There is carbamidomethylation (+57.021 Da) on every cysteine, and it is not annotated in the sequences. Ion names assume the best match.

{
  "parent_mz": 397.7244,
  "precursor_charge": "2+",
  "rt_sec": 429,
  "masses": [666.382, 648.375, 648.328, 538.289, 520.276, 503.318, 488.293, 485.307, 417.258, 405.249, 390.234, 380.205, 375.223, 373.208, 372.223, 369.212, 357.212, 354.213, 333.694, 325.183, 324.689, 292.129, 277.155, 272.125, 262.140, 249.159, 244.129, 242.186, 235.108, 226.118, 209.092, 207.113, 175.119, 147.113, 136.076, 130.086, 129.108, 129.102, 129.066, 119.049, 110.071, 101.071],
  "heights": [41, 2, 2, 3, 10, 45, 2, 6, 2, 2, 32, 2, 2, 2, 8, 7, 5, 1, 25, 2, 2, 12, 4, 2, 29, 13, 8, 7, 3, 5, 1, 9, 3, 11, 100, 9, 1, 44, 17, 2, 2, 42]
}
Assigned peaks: y1 = 147.113 | y2 = 262.140 | y3 = 390.234 | y4 = 503.318 | y5 = 666.382 | y5++ = 333.694 | y6++ = 369.212 | b2 = 129.066 | b3 = 292.129 | b6 = 648.328 | y1-H2O = 129.102 | y1-NH3 = 130.086 | y2-H2O = 244.129 | y3-H2O = 372.223 | y3-NH3 = 373.208 | y4-H2O = 485.307 | y5-H2O = 648.375 | y5-H2O++ = 324.689 | y5-NH3++ = 325.183 | a2 = 101.071 | AY-CO internal = 207.113 | AY internal = 235.108 | LK internal = 242.186 | YL-CO internal = 249.159 | YL internal = 277.155 | LKD internal = 357.212 | YLK internal = 405.249 | YLKD internal = 520.276 | imm. Y = 136.076
Rank 1: GAYLKDK (secure)
Formula: C36H59N9O11
Bond coverage: 6 of 6
Protein: FAST kinase domain-containing protein 4 (TBRG4, Q969Z0)
Position in protein: 614-620
Organism: Homo sapiens
Residues the ladder does not order: none

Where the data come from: The sample comes from Homo sapiens. Sample conditions: material: right atrium biopsy; clinical group: mitral valve regurgitation; fraction: 1. Cleaved with trypsin. Instrument: Q Exactive, HCD.